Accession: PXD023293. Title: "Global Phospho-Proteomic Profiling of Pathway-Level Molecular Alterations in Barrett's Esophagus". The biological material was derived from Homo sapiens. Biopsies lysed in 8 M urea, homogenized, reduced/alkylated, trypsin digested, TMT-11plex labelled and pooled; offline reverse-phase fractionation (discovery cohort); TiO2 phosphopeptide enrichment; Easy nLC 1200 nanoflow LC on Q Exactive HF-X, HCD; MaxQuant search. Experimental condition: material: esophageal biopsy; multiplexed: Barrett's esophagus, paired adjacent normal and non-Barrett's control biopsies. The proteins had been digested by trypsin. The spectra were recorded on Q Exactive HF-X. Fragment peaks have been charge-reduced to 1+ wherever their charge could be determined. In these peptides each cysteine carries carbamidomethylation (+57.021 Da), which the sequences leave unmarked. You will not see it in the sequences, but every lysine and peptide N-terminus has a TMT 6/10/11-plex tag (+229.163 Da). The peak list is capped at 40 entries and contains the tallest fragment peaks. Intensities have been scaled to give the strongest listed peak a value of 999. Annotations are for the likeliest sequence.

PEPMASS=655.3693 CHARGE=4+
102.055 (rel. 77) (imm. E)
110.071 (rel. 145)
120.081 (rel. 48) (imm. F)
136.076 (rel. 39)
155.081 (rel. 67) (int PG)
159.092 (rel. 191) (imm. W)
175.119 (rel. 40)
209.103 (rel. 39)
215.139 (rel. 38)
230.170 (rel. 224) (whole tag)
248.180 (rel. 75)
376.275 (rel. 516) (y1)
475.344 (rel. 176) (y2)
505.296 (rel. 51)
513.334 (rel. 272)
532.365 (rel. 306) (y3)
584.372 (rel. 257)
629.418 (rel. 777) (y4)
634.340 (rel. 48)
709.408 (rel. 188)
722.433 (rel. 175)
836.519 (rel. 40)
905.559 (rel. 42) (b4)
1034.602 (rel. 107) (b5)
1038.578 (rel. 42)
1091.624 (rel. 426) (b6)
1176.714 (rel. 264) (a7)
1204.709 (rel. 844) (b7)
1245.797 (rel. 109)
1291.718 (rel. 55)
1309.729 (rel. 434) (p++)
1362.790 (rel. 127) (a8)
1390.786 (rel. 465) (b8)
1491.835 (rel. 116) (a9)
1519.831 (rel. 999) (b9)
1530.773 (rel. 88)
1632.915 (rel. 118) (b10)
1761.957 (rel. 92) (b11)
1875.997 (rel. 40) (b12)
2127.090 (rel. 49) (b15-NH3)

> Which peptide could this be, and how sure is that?
KGFNEGLWEIENNPGVK
Estimated probability: 99%

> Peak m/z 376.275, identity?
It is y1 at m/z 376.275: the last residue (K), charge 1+.

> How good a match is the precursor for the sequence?
The calculated m/z equals 655.3691; accordingly, the error equals +0.3 ppm.